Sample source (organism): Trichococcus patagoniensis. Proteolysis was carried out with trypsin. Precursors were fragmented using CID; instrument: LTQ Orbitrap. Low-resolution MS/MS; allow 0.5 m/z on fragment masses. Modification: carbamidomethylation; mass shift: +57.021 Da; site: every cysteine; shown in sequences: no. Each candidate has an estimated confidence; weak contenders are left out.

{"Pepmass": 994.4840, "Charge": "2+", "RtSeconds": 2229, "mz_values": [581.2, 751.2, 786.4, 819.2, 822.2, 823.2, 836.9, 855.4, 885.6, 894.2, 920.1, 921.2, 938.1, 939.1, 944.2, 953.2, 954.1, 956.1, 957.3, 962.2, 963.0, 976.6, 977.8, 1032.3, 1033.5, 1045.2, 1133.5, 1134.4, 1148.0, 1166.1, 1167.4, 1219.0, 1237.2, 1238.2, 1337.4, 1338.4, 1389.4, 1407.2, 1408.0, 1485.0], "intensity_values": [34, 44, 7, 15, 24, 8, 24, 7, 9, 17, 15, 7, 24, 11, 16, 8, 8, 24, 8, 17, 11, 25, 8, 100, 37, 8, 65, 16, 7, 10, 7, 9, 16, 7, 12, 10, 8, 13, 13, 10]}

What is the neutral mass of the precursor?
With 1.00728 as the proton mass, (m/z − 1.00728) × 2 = 1986.953 Da.

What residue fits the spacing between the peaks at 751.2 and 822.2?
Observed 71.0, residue mass 71.0, matched to alanine (A).

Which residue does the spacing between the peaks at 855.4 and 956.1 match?
A difference of 100.7 is observed; it matches threonine (T), residue mass 101.0.

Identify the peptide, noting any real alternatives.
#1 SIDTSM[Oxidation]GFTPLAGITM[Oxidation]GTR	99%

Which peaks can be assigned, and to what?
ion	m/z
y5	581.2
y7	751.2
y8	822.2
y10	1032.3
y11	1133.5
y13	1337.4
y15++	786.4
y17++	894.2
b8	855.4
b9	956.1
b11	1166.1
b12	1237.2
b14	1407.2
b9-H2O	938.1
b14-H2O	1389.4
y16++ or b8-H2O	836.9
y8 isotope	823.2
b9-H2O isotope	939.1
y10 isotope	1033.5
y11 isotope	1134.4
b12 isotope	1238.2
y13 isotope	1338.4
b14 isotope	1408.0

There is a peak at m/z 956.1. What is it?
The signal at m/z 956.1 corresponds to b9, namely the first 9 residues (SIDTSMGFT), charge 1+.

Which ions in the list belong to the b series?
b8, b9, b11, b12 and b14.

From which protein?
Acetate kinase (ackA, A0A2T5IR71), residues 222 to 240.

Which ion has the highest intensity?
The peak at m/z 1032.3 is y10: the last 10 residues (PLAGITMGTR), charge 1+.